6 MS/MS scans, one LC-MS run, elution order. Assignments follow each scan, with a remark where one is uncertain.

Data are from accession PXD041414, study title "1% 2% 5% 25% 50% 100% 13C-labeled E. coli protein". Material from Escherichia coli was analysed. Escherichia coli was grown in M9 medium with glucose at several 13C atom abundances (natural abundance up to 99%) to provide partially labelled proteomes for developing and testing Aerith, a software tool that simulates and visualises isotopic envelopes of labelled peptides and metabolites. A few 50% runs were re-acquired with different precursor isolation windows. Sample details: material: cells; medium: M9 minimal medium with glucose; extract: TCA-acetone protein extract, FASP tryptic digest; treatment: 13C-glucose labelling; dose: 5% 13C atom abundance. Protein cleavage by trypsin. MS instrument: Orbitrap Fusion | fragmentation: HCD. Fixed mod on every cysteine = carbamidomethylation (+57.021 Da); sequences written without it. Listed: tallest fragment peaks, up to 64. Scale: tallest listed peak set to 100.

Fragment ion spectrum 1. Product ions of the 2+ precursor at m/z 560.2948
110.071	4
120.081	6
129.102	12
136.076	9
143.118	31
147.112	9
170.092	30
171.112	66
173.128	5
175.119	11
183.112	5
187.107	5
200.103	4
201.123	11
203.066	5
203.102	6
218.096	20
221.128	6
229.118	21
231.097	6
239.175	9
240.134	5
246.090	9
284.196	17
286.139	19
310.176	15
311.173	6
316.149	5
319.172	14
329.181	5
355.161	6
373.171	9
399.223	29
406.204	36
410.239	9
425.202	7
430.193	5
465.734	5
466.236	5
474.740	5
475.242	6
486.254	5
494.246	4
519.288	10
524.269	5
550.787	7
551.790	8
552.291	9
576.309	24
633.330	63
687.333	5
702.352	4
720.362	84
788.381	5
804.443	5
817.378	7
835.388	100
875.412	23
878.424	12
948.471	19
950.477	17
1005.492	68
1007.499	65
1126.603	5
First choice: VGELSGGERGR at M+3, outside chance
Peak annotations:
110.071	4	unassigned
120.081	6	unassigned
129.102	12	a2
136.076	9	unassigned
143.118	31	unassigned
147.112	9	unassigned
170.092	30	unassigned
171.112	66	unassigned
173.128	5	unassigned
175.119	11	y1
183.112	5	unassigned
187.107	5	unassigned
200.103	4	unassigned
201.123	11	unassigned
203.066	5	unassigned
203.102	6	unassigned
218.096	20	unassigned
221.128	6	unassigned
229.118	21	unassigned
231.097	6	unassigned
239.175	9	unassigned
240.134	5	unassigned
246.090	9	unassigned
284.196	17	unassigned
286.139	19	b3
310.176	15	unassigned
311.173	6	unassigned
316.149	5	unassigned
319.172	14	unassigned
329.181	5	unassigned
355.161	6	unassigned
373.171	9	unassigned
399.223	29	b4
406.204	36	unassigned
410.239	9	unassigned
425.202	7	unassigned
430.193	5	unassigned
465.734	5	unassigned
466.236	5	unassigned
474.740	5	unassigned
475.242	6	unassigned
486.254	5	b5
494.246	4	unassigned
519.288	10	unassigned
524.269	5	unassigned
550.787	7	unassigned
551.790	8	unassigned
552.291	9	unassigned
576.309	24	unassigned
633.330	63	unassigned
687.333	5	unassigned
702.352	4	unassigned
720.362	84	unassigned
788.381	5	unassigned
804.443	5	unassigned
817.378	7	unassigned
835.388	100	unassigned
875.412	23	unassigned
878.424	12	unassigned
948.471	19	unassigned
950.477	17	unassigned
1005.492	68	unassigned
1007.499	65	unassigned
1126.603	5	unassigned

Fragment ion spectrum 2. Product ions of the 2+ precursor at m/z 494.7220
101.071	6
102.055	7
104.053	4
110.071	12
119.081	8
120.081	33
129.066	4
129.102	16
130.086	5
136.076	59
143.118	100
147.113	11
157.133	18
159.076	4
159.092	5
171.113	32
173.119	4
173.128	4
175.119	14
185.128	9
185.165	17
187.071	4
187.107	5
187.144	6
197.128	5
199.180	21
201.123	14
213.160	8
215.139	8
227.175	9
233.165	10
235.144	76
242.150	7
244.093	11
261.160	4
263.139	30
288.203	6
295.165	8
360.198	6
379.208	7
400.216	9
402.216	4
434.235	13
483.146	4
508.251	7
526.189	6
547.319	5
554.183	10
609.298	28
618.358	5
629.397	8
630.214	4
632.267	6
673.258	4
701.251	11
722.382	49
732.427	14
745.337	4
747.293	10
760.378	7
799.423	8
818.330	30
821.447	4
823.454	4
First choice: GLADDDHFV, uncertain
Peak annotations:
101.071	6	unassigned
102.055	7	unassigned
104.053	4	unassigned
110.071	12	imm H
119.081	8	unassigned
120.081	33	imm F
129.066	4	unassigned
129.102	16	unassigned
130.086	5	unassigned
136.076	59	unassigned
143.118	100	a2
147.113	11	unassigned
157.133	18	unassigned
159.076	4	unassigned
159.092	5	unassigned
171.113	32	b2
173.119	4	unassigned
173.128	4	unassigned
175.119	14	unassigned
185.128	9	unassigned
185.165	17	unassigned
187.071	4	unassigned
187.107	5	unassigned
187.144	6	unassigned
197.128	5	unassigned
199.180	21	unassigned
201.123	14	unassigned
213.160	8	unassigned
215.139	8	unassigned
227.175	9	unassigned
233.165	10	unassigned
235.144	76	unassigned
242.150	7	b3
244.093	11	unassigned
261.160	4	unassigned
263.139	30	unassigned
288.203	6	unassigned
295.165	8	unassigned
360.198	6	unassigned
379.208	7	unassigned
400.216	9	unassigned
402.216	4	y3
434.235	13	unassigned
483.146	4	internal DDDH
508.251	7	unassigned
526.189	6	unassigned
547.319	5	unassigned
554.183	10	unassigned
609.298	28	unassigned
618.358	5	unassigned
629.397	8	unassigned
630.214	4	unassigned
632.267	6	y5
673.258	4	unassigned
701.251	11	unassigned
722.382	49	unassigned
732.427	14	unassigned
745.337	4	unassigned
747.293	10	y6
760.378	7	unassigned
799.423	8	unassigned
818.330	30	y7
821.447	4	unassigned
823.454	4	unassigned

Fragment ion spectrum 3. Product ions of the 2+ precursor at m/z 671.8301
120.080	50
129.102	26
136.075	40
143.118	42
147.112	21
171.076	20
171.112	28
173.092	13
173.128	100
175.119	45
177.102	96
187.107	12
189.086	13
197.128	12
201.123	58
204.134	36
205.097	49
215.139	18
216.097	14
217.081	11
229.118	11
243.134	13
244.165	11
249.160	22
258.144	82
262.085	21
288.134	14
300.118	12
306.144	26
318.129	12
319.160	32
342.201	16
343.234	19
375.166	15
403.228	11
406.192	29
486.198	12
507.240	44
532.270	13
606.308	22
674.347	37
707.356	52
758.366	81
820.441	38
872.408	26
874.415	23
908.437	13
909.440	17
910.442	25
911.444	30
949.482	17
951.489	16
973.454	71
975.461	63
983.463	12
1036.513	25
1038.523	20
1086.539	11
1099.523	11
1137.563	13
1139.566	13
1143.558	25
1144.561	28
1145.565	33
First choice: no confident match

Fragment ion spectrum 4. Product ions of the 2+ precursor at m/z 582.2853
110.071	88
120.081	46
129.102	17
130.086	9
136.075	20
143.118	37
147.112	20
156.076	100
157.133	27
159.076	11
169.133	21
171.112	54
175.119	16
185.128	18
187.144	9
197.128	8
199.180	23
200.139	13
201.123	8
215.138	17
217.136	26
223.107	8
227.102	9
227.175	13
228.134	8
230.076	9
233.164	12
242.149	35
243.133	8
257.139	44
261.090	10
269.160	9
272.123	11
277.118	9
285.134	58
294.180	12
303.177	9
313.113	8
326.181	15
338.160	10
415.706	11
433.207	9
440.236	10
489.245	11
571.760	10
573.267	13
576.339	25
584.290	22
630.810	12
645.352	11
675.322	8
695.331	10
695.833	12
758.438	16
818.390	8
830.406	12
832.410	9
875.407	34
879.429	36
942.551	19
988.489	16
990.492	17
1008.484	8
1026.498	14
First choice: HFATFAYGLH, secure
Molecular formula: C57H74N14O13
Bonds covered: 6 of 9
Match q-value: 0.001
Peak annotations:
110.071	88	imm H
120.081	46	imm F
129.102	17	unassigned
130.086	9	unassigned
136.075	20	imm Y
143.118	37	unassigned
147.112	20	unassigned
156.076	100	y1
157.133	27	unassigned
159.076	11	unassigned
169.133	21	unassigned
171.112	54	unassigned
175.119	16	unassigned
185.128	18	unassigned
187.144	9	unassigned
197.128	8	unassigned
199.180	23	unassigned
200.139	13	unassigned
201.123	8	unassigned
215.138	17	unassigned
217.136	26	unassigned
223.107	8	unassigned
227.102	9	unassigned
227.175	13	unassigned
228.134	8	unassigned
230.076	9	unassigned
233.164	12	unassigned
242.149	35	unassigned
243.133	8	unassigned
257.139	44	a2
261.090	10	unassigned
269.160	9	y2
272.123	11	unassigned
277.118	9	unassigned
285.134	58	b2
294.180	12	unassigned
303.177	9	unassigned
313.113	8	unassigned
326.181	15	y3
338.160	10	b6++
415.706	11	unassigned
433.207	9	unassigned
440.236	10	unassigned
489.245	11	y4
571.760	10	unassigned
573.267	13	unassigned
576.339	25	unassigned
584.290	22	unassigned
630.810	12	unassigned
645.352	11	unassigned
675.322	8	b6
695.331	10	unassigned
695.833	12	unassigned
758.438	16	unassigned
818.390	8	unassigned
830.406	12	unassigned
832.410	9	unassigned
875.407	34	unassigned
879.429	36	y8
942.551	19	unassigned
988.489	16	unassigned
990.492	17	unassigned
1008.484	8	b9
1026.498	14	y9

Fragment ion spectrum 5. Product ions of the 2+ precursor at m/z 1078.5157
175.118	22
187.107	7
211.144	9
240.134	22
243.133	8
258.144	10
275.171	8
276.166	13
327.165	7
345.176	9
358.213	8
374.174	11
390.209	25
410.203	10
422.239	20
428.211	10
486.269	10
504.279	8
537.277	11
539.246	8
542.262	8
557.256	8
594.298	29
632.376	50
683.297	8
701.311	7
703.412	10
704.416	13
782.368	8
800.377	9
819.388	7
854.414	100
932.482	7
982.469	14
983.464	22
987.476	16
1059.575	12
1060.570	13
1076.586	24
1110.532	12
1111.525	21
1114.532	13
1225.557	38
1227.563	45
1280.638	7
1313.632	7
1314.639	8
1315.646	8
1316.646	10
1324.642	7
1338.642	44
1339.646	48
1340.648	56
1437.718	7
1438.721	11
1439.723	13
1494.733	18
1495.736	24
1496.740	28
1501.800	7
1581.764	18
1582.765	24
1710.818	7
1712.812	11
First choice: GTVSTESGVLN[Deamidated]QQPYGFNTR, favoured; GTVSTESGVLNQ[Deamidated]QPYGFNTR, outside chance; GTVSTESGVLNQQ[Deamidated]PYGFNTR, outside chance
These differ only in where the modification sits.
Peak annotations for the first candidate:
175.118	22	y1
187.107	7	internal VS
211.144	9	unassigned
240.134	22	b3-H2O
243.133	8	unassigned
258.144	10	b3
275.171	8	unassigned
276.166	13	y2
327.165	7	b4-H2O
345.176	9	b4
358.213	8	unassigned
374.174	11	unassigned
390.209	25	y3
410.203	10	unassigned
422.239	20	unassigned
428.211	10	b5-H2O
486.269	10	unassigned
504.279	8	unassigned
537.277	11	y4
539.246	8	unassigned
542.262	8	unassigned
557.256	8	b6-H2O
594.298	29	y5
632.376	50	unassigned
683.297	8	unassigned
701.311	7	b8-H2O
703.412	10	unassigned
704.416	13	unassigned
782.368	8	unassigned
800.377	9	b9-H2O
819.388	7	unassigned
854.414	100	y7
932.482	7	unassigned
982.469	14	y8
983.464	22	unassigned
987.476	16	unassigned
1059.575	12	unassigned
1060.570	13	unassigned
1076.586	24	unassigned
1110.532	12	y9
1111.525	21	unassigned
1114.532	13	unassigned
1225.557	38	y10
1227.563	45	unassigned
1280.638	7	unassigned
1313.632	7	unassigned
1314.639	8	unassigned
1315.646	8	unassigned
1316.646	10	unassigned
1324.642	7	unassigned
1338.642	44	y11
1339.646	48	y11 isotope
1340.648	56	y11 2nd isotope
1437.718	7	y12
1438.721	11	y12 isotope
1439.723	13	y12 2nd isotope
1494.733	18	y13
1495.736	24	y13 isotope
1496.740	28	y13 2nd isotope
1501.800	7	unassigned
1581.764	18	y14
1582.765	24	y14 isotope
1710.818	7	y15
1712.812	11	unassigned

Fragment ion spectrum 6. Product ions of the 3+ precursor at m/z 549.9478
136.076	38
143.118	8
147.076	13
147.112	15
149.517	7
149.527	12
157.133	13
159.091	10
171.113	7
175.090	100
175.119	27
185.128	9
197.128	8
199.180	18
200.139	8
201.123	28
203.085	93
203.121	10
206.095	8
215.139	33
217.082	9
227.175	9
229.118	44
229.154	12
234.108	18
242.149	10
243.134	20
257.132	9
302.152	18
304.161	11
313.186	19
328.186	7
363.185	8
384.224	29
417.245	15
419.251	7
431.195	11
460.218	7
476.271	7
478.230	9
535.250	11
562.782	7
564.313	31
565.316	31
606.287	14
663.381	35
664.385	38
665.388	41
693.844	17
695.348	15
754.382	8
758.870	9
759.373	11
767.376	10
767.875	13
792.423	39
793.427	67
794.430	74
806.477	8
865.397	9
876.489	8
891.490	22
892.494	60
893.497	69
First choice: IEQGDHVIMFLTDK at M+2, uncertain
Peak annotations:
136.076	38	unassigned
143.118	8	unassigned
147.076	13	unassigned
147.112	15	y1
149.517	7	unassigned
149.527	12	unassigned
157.133	13	unassigned
159.091	10	unassigned
171.113	7	unassigned
175.090	100	unassigned
175.119	27	unassigned
185.128	9	unassigned
197.128	8	unassigned
199.180	18	unassigned
200.139	8	unassigned
201.123	28	unassigned
203.085	93	unassigned
203.121	10	unassigned
206.095	8	unassigned
215.139	33	a2
217.082	9	unassigned
227.175	9	unassigned
229.118	44	unassigned
229.154	12	unassigned
234.108	18	unassigned
242.149	10	unassigned
243.134	20	b2
257.132	9	unassigned
302.152	18	unassigned
304.161	11	unassigned
313.186	19	unassigned
328.186	7	unassigned
363.185	8	y3
384.224	29	unassigned
417.245	15	unassigned
419.251	7	unassigned
431.195	11	unassigned
460.218	7	unassigned
476.271	7	y4
478.230	9	unassigned
535.250	11	unassigned
562.782	7	unassigned
564.313	31	unassigned
565.316	31	unassigned
606.287	14	unassigned
663.381	35	unassigned
664.385	38	unassigned
665.388	41	unassigned
693.844	17	y12-NH3++
695.348	15	unassigned
754.382	8	y6
758.870	9	unassigned
759.373	11	unassigned
767.376	10	unassigned
767.875	13	unassigned
792.423	39	unassigned
793.427	67	unassigned
794.430	74	unassigned
806.477	8	unassigned
865.397	9	unassigned
876.489	8	unassigned
891.490	22	unassigned
892.494	60	unassigned
893.497	69	unassigned